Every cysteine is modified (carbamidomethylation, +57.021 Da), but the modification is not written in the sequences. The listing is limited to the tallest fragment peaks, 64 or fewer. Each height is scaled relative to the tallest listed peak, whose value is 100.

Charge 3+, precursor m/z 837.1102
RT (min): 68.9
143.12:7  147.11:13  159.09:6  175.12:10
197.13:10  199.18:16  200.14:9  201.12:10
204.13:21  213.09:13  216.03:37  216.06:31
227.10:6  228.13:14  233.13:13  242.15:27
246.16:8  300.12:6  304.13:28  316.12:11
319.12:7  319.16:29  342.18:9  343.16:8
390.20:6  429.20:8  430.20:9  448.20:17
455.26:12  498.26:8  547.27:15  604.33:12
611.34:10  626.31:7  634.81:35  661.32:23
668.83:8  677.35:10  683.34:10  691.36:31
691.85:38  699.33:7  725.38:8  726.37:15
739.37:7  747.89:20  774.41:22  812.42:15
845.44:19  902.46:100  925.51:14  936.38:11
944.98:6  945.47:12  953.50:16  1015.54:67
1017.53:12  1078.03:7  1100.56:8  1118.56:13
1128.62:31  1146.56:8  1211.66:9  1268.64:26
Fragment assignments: 902.46 y9; 1015.54 y10; 691.85 b12^2+i; 634.81 b11^2; 691.36 b12^2; 1128.62 y11; 319.16 y3; 242.15 int IGA; 661.32 y6; 774.41 y7; 204.13 y2; 747.89 b13^2; 845.44 y8; 448.20 y4; 953.50 b8; 547.27 y5; 726.37 b6; 228.13 int NI; 925.51 a8; 147.11 y1; 455.26 int NNLL; 201.12 int IS; 611.34 b5; 430.20 y4-H2O; 200.14 int NI-CO; 342.18 int NNL; 498.26 b4
Call: FRGHLDNISNNLLIGAINVEN(deam)GK, 0.99
Modified residues: deamidation on N21
Molecular formula: C109H177N33O35
Calculated mass: 2508.3085 Da
Mass error: +0.1 ppm
Intensity explained: 60%
Cleavages seen: 16 of 22
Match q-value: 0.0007
From protein: Aconitate hydratase, mitochondrial (ACO2, P20004)
Protein's organism: Bos taurus
Observed mass: 2508.309 Da
Order taken from the database: F1-H4, N7-I8, S9-N11

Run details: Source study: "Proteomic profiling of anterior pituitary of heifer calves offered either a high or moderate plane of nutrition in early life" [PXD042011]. Source species: Bos taurus. Sample details: material: anterior pituitary; time: 21 weeks of age. Digestion was done with trypsin. Data were collected with HCD fragmentation on Q Exactive HF.